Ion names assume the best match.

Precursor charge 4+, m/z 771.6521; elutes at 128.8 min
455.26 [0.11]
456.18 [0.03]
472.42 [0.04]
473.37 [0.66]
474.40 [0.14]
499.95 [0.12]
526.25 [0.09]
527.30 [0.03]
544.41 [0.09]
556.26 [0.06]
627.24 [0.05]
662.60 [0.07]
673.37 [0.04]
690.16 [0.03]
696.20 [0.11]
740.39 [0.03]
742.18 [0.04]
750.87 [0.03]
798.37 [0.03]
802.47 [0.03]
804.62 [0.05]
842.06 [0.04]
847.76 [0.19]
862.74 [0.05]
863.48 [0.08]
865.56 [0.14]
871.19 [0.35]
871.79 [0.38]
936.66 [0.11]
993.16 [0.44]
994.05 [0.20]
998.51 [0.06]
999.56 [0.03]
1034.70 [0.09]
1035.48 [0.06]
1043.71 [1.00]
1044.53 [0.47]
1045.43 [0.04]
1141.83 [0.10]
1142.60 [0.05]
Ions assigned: y2-H2O at 455.26, y2-H2O iso1 at 456.18, y2 at 473.37, y2 iso1 at 474.40, y7²⁺ at 499.95, y3-H2O at 526.25, y3 at 544.41, y4 at 673.37, b12²⁺ at 798.37, y5 at 802.47, b14²⁺ at 936.66, b15²⁺ at 993.16, y7 at 998.51, y7 iso1 at 999.56, b16-H2O²⁺ at 1034.70, b16²⁺ at 1043.71, b18²⁺ at 1141.83
Peptide call: (+229.16)-MVGSYGPRPEEYEFLTPVEEAPK(+229.16)
How sure: fairly high, 90%
Lower-ranked matches: -
Share of listed intensity explained: 55%
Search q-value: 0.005
Protein match: Rho GDP-dissociation inhibitor 2 (ARHGDIB, P52566)
Location: 142-164
Precursor neutral mass: 3082.579 Da
Order taken from the database: M1-Y12, E13-F14, P17-V18, P22-K23

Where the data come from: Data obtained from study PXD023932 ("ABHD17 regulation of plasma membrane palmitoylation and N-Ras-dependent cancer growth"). The sample comes from Homo sapiens. Sample details: strain: OCI-AML3; material: cells. The proteins had been digested by trypsin. Acquired with CID fragmentation. Fragment tolerance: 0.5 m/z.